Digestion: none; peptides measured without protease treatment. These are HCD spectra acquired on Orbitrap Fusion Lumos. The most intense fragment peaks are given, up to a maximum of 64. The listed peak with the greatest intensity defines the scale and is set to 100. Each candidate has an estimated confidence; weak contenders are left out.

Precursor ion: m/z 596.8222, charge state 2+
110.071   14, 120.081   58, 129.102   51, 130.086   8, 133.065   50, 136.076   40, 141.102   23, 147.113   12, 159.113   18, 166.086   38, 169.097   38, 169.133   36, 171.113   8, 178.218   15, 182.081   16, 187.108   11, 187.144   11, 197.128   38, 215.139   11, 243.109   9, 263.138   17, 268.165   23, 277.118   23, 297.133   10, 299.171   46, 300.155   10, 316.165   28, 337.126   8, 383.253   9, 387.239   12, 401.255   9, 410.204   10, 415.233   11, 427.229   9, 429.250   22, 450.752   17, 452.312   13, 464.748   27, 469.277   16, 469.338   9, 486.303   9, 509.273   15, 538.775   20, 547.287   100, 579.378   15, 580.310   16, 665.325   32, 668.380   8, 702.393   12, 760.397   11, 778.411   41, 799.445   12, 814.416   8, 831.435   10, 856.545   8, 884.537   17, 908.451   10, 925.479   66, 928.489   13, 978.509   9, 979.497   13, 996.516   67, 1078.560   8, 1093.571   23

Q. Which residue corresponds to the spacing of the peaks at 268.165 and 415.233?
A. Measured gap 147.068 versus residue mass 147.068: a match to phenylalanine (F).

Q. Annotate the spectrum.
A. y(1) +F = 166.086 | y(5) = 665.325 | y(6) +L = 778.411 | y(7) +F = 925.479 | y(8) +A = 996.516 | y(9) +P = 1093.571 | y(9)++ = 547.287 | b(2) +VP = 197.128 | b(3) +A = 268.165 | b(4) +F = 415.233 | y(2)-H2O = 277.118 | y(6)-H2O = 760.397 | y(7)-NH3 = 908.451 | y(8)-H2O = 978.509 | y(8)-NH3 = 979.497 | y(9)-NH3++ = 538.775 | a(2) = 169.133 | a(4) = 387.239 | int PA-CO = 141.102 | int PA = 169.097 | int NQ = 243.109 | int PAF = 316.165 | int PAFL = 429.250 | F immonium = 120.081

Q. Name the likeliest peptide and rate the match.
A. VPAFLKNQEF
Reliability: 99%